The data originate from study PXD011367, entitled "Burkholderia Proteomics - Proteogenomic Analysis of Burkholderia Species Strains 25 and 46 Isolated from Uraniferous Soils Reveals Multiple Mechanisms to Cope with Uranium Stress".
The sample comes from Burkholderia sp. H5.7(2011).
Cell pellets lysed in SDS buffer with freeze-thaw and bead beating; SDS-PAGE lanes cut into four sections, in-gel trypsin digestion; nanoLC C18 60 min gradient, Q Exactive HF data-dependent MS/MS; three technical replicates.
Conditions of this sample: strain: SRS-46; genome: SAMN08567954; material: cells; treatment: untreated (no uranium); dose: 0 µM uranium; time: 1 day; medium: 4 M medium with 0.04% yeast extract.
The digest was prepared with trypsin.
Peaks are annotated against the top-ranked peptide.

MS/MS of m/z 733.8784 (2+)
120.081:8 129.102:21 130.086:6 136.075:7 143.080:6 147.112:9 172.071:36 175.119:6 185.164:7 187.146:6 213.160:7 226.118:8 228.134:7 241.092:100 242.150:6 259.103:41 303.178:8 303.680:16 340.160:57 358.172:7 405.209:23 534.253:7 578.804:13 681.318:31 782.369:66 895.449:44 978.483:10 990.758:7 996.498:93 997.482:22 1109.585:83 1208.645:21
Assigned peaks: 147.112: y1; 405.209: y4; 534.253: y5; 681.318: y6; 782.369: y7; 895.449: y8; 996.498: y9; 1109.585: y10; 1208.645: y11; 172.071: b2; 259.103: b3; 358.172: b4; 129.102: y1-H2O; 130.086: y1-NH3; 978.483: y9-H2O; 241.092: b3-H2O; 340.160: b4-H2O; 185.164: VL-CO internal; 213.160: VL internal; 120.081: F immonium
Peptide call: NGSVLTLTFENGSK
Match confidence: almost certain, 99%
Other contenders: none
Molecular formula: C63H103N17O23
Precursor error: +0.7 ppm
Matched intensity: 86%
Backbone bonds with an ion: 10 of 13
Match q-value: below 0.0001
Observed mass: 1465.742 Da
Residues the ladder does not order: N1-G2, N11-S13